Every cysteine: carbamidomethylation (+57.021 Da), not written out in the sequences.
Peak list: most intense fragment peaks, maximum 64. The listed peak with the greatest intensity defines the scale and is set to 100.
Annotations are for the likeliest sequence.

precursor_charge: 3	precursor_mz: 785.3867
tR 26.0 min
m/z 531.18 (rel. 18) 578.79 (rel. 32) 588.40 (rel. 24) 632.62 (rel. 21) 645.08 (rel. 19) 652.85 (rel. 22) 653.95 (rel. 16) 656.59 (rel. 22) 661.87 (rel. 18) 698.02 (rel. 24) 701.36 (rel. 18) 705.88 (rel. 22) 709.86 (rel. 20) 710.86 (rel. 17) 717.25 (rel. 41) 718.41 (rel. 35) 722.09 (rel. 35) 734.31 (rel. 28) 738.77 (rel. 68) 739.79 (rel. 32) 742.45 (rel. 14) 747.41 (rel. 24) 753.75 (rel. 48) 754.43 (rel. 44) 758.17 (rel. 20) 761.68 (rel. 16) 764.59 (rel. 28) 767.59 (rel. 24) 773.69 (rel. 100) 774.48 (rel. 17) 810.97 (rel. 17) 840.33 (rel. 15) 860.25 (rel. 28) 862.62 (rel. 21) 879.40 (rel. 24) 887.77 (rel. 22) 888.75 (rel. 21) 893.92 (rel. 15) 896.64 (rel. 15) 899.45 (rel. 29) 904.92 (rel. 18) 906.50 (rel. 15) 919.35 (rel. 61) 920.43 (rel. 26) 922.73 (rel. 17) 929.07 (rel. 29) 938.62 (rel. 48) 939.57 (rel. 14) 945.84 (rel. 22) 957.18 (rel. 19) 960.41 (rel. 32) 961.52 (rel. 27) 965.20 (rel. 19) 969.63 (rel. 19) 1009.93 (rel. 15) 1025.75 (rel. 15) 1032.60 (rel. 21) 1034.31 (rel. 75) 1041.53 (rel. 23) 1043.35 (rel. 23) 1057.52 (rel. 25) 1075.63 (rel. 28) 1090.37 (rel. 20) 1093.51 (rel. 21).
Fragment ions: 588.40: b10++, 661.87: b11++, 698.02: y12++, 734.31: y6+, 810.97: b14++, 904.92: b16++, 919.35: y8+, 920.43: y8+ iso1, 960.41: b8+, 969.63: b17++, 1032.60: y9+, 1034.31: b18++, 1090.37: b19++
ID: LGQYRNEVNTM(+15.99)LGQSTEELR
Assignment confidence: firm
Monoisotopic mass: 2353.1332 Da
Share of listed intensity explained: 22%
Bond coverage: 9 of 19
Neutral mass: 2353.138 Da
Order not shown by the fragments: L1-V8, N9-T10, G13-Q14, S15-T16

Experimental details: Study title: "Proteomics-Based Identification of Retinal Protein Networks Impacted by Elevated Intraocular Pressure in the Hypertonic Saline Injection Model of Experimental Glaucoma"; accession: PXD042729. In terms of species, the sample is from Rattus norvegicus. Recorded for this sample: strain: Brown Norway; material: retina; health: ocular hypertension; treatment: hypertonic saline episcleral vein injection; time: 3 weeks after ocular hypertension. The protein sample was treated with trypsin for digestion. Instrument of acquisition: LTQ Orbitrap Velos. Low-resolution MS/MS; allow 0.5 m/z on fragment masses.